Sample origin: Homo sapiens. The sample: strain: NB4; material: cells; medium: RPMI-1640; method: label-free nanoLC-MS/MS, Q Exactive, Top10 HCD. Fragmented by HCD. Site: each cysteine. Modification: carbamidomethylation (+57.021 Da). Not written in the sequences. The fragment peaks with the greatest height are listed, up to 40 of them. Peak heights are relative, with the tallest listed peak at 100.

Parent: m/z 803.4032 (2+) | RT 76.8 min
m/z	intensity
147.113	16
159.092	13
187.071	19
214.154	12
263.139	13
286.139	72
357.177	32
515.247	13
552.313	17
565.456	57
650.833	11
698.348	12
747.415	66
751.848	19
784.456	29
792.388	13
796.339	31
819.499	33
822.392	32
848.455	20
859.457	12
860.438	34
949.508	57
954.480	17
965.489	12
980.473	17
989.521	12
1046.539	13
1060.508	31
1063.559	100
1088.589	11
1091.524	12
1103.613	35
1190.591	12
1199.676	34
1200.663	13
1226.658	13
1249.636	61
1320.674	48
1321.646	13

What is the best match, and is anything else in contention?
DAVAWNTTPYQLAR, probability 0.99

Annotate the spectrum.
159.092,imm W
187.071,b2
286.139,b3
357.177,b4
747.415,y6
848.455,y7
949.508,y8
1046.539,y9-17
1063.559,y9
1249.636,y10
1320.674,y11